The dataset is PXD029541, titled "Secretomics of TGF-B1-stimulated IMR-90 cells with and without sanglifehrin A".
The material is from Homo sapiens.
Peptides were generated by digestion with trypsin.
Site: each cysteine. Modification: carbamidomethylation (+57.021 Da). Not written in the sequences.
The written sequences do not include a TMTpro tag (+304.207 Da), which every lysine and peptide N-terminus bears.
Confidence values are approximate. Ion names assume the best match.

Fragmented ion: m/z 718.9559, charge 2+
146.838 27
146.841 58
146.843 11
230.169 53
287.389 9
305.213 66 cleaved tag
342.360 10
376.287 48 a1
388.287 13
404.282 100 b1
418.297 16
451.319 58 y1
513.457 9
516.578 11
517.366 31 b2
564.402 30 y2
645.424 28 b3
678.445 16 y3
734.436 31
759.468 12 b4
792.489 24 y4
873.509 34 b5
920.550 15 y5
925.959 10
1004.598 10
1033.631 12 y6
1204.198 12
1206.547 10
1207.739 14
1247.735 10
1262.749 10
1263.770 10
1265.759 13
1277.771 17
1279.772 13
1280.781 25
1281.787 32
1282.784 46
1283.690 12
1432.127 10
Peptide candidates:
1. VIQNNLK, probability 0.99
Formula: C52[13C]14H115N13[15N]4O17 | Calculated mass: 1435.9008 Da | Precursor mass error: -2.5 ppm | Matched intensity: 49% | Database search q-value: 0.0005 | Protein match: Nidogen-2 (NID2, Q14112) | Stretches of unproven order: none